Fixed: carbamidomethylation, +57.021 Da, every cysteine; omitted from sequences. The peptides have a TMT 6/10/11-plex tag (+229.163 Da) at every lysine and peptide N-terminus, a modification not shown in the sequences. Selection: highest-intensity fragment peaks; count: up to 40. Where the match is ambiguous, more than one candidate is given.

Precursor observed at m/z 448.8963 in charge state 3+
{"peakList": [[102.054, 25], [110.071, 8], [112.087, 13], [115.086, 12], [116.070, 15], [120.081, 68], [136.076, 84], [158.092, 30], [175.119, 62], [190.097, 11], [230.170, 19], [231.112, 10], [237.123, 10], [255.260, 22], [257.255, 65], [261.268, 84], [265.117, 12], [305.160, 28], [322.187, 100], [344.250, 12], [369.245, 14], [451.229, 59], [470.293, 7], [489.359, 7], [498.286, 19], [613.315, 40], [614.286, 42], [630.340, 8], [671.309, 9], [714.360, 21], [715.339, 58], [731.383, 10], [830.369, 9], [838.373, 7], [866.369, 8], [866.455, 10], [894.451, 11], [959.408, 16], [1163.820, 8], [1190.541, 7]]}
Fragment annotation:
322.187  y2
136.076  Y immonium
120.081  F immonium
175.119  y1
451.229  y3
715.339  y5
614.286  y4
613.315  b3-NH3
158.092  y1-NH3
305.160  y2-NH3
102.054  E immonium
714.360  b4-NH3
498.286  b2-NH3
230.170  intact tag
959.408  y7
112.087  R-NH3 immonium
265.117  int TY
894.451  b5
731.383  b4
866.455  a5
237.123  int TY-CO
830.369  y6
630.340  b3
Peptide candidates: {"REDTYEFR": "99%"}
PTMs: only the fixed ones | Intensity explained: 71%

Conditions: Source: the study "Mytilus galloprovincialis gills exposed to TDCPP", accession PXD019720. Organism: Mytilus galloprovincialis. Sample details: run type: fraction series; material: gills; mixed conditions: control, solvent control (acetone) and TDCPP 10 µg/L at 7 and 28 days; extract: high pH reversed-phase peptide fraction; fraction: fraction 1. The proteins had been digested by trypsin. Measurements were performed with LTQ Orbitrap Elite as the instrument.